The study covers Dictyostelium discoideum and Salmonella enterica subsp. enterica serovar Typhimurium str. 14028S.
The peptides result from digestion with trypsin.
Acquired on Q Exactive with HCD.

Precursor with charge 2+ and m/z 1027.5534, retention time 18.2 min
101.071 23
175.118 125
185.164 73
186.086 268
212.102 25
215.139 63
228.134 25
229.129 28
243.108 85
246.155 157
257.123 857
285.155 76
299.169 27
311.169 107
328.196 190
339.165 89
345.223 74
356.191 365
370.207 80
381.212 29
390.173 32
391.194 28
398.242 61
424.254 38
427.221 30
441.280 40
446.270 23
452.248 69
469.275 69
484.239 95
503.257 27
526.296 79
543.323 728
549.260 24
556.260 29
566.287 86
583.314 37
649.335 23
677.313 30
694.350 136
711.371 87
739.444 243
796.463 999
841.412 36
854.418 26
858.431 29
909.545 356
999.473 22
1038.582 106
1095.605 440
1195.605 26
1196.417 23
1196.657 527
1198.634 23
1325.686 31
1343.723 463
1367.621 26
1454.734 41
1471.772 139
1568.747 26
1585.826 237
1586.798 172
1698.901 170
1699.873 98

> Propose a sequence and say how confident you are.
ANAVLNQFTGEIGPVPTVAR (prob. 99%)

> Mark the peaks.
796.463 (y_8), 257.123 (b_3), 543.323 (y_5), 1196.657 (y_12), 1343.723 (y_13), 1095.605 (y_11), 356.191 (b_4), 909.545 (y_9), 186.086 (b_2), 739.444 (y_7), 1585.826 (y_15), 328.196 (y_3-NH3), 1698.901 (y_16), 246.155 (y_2), 1471.772 (y_14), 694.350 (b_7-NH3), 175.118 (y_1), 1038.582 (y_10), 339.165 (b_4-NH3), 711.371 (b_7), 566.287 (b_6-NH3), 243.108 (internal-NQ), 526.296 (y_5-NH3), 285.155 (internal-NAV), 345.223 (y_3), 469.275 (b_5), 452.248 (b_5-NH3), 441.280 (a_5), 583.314 (b_6), 841.412 (b_8-NH3), 390.173 (internal-NQF), 229.129 (a_3), 503.257 (internal-LNQF), 228.134 (internal-LN), 101.071 (immonium Q), 446.270 (y_4)

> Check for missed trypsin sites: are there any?
No.